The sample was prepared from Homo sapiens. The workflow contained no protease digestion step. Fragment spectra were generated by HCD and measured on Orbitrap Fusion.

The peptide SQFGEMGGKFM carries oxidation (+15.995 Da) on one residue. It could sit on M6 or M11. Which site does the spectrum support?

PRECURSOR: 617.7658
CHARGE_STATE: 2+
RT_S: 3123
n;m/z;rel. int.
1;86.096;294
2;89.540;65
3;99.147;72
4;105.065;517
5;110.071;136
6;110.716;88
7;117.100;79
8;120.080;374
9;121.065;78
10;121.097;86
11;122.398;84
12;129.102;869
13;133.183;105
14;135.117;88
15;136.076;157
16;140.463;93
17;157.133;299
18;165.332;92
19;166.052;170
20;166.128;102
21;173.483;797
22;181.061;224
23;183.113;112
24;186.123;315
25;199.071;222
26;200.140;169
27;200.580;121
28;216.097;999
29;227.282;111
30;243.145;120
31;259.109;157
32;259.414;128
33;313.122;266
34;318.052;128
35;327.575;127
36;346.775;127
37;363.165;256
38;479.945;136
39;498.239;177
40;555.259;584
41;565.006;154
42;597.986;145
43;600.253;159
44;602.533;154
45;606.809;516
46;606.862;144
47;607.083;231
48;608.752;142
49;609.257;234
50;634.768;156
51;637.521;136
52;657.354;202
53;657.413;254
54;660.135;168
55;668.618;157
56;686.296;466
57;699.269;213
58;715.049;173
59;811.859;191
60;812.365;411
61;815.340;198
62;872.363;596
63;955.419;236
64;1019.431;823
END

Checked against y2 at 313.122, y4 at 498.239 and y5 at 555.259: M11 fits, no fit for M6. The modification is assigned to M11: SQFGEMGGKFM[Oxidation].

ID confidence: very strong, 99%
Peak annotations:
F immonium	120.080
y1	166.052
b2-NH3	199.071
b2	216.097
int. GGK	243.145
y2	313.122
b3	363.165
y4	498.239
y5	555.259
parent-NH3++	609.257
y6	686.296
y7	815.340
y8	872.363
y9	1019.431